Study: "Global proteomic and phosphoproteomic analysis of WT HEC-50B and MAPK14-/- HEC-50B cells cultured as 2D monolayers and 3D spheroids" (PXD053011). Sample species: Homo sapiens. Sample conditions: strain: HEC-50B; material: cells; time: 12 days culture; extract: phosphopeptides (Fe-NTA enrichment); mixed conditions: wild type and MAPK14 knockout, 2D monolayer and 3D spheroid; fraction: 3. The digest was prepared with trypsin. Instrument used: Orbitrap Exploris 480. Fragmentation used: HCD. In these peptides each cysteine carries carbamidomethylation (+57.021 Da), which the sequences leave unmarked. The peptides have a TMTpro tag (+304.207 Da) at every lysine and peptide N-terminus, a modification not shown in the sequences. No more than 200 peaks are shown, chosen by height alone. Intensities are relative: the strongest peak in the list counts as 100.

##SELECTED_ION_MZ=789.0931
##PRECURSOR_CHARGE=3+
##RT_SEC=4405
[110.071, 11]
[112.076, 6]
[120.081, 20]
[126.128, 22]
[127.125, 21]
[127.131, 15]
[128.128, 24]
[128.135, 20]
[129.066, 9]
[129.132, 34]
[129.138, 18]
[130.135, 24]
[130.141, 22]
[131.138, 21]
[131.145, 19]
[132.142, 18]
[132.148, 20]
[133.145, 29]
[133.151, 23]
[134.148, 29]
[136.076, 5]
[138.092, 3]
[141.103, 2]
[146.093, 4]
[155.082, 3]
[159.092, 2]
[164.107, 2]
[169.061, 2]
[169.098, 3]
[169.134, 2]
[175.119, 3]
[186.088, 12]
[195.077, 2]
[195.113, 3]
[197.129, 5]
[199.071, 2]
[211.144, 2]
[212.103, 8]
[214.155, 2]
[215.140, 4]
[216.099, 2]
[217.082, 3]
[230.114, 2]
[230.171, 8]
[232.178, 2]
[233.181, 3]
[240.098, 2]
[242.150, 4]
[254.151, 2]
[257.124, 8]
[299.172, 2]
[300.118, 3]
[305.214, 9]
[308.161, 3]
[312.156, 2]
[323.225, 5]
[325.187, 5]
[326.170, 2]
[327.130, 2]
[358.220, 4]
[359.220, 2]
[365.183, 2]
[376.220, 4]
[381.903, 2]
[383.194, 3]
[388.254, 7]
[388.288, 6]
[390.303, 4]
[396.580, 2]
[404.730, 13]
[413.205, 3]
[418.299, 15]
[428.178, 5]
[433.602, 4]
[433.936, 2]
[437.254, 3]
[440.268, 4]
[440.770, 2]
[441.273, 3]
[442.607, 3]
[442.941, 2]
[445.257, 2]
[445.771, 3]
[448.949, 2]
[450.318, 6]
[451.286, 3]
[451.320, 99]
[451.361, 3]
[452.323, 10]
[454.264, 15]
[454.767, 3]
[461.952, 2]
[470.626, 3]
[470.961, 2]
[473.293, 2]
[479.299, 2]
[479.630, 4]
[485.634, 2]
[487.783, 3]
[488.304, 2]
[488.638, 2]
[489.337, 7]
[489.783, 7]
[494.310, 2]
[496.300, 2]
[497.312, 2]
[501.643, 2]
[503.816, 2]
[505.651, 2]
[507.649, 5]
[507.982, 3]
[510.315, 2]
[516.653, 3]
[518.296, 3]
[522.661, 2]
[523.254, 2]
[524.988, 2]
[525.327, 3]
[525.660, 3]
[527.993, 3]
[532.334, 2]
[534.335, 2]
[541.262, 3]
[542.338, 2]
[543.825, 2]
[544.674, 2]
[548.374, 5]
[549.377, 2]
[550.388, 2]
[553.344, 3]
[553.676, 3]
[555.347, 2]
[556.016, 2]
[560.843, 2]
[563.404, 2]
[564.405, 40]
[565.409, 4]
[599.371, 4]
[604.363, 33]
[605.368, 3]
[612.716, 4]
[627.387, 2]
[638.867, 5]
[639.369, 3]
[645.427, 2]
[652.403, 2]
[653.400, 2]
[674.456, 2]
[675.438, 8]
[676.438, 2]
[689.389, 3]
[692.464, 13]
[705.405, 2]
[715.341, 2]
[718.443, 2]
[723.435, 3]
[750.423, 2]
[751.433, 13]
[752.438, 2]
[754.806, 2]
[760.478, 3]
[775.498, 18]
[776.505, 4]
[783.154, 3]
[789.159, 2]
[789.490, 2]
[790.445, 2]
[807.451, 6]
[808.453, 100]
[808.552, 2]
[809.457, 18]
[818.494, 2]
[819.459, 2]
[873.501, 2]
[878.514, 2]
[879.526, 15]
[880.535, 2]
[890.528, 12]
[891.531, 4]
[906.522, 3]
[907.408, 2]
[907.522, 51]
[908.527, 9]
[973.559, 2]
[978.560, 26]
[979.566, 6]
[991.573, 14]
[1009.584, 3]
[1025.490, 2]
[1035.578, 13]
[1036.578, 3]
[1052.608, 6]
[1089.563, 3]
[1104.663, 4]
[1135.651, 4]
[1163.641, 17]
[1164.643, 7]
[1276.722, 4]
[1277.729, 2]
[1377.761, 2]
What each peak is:
| m/z | ion |
|---|---|
| 451.32 | y1 |
| 564.41 | y2 |
| 692.46 | y3 |
| 418.30 | b1 |
| 489.34 | b2 |
| 604.36 | b3 |
| 751.43 | b4 |
| 808.45 | b5 |
| 907.52 | b6 |
| 978.56 | b7 |
| 1035.58 | b8 |
| 1163.64 | b9 |
| 1276.72 | b10 |
| 1377.76 | b11 |
| 674.46 | y3-H2O |
| 675.44 | y3-NH3 |
| 775.50 | y4-H3PO4 |
| 388.25 | y4-H3PO4++ |
| 890.53 | y5-H3PO4 |
| 445.77 | y5-H3PO4++ |
| 991.57 | y6-H3PO4 |
| 1104.66 | y7-H3PO4 |
| 390.30 | a1 |
| 723.44 | a4 |
| 879.53 | a6 |
| 1135.65 | a9 |
| 129.07 | internal-AG |
| 186.09 | internal-GQ |
| 197.13 | internal-LT-H2O |
| 199.07 | internal-TD-H2O |
| 214.16 | internal-QL-CO |
| 215.14 | internal-LT |
| 217.08 | internal-TD |
| 242.15 | internal-QL |
| 257.12 | internal-AGQ |
| 299.17 | internal-GQL |
| 120.08 | immonium F |
| 305.21 | tag ion |
| 126.13 | reporter ion |
| 127.13 | reporter ion |
| 127.13 | reporter ion |
| 128.13 | reporter ion |
| 128.14 | reporter ion |
| 129.13 | reporter ion |
| 129.14 | reporter ion |
| 130.14 | reporter ion |
| 130.14 | reporter ion |
| 131.14 | reporter ion |
| 131.15 | reporter ion |
| 132.14 | reporter ion |
| 132.15 | reporter ion |
| 133.15 | reporter ion |
| 133.15 | reporter ion |
| 134.15 | reporter ion |
| 452.32 | y1 13C |
| 565.41 | y2 13C |
| 605.37 | b3 13C |
| 676.44 | y3-NH3 13C |
| 752.44 | b4 13C |
| 776.51 | y4-H3PO4 13C |
| 809.46 | b5 13C |
| 880.54 | a6 13C |
| 891.53 | y5-H3PO4 13C |
| 908.53 | b6 13C |
| 979.57 | b7 13C |
| 1036.58 | b8 13C |
| 1164.64 | b9 13C |
| 1277.73 | b10 13C |
Potential peptides: {"LADFGVAGQLTDT[Phospho]QIK": "99%"}
Modified residues: phosphorylation on T13
Elemental formula: C90[13C]14H172N21[15N]4O34P
Theoretical neutral mass: 2364.2587 Da
Error: -0.5 ppm
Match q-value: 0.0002
Residues the ladder does not order: D12-T13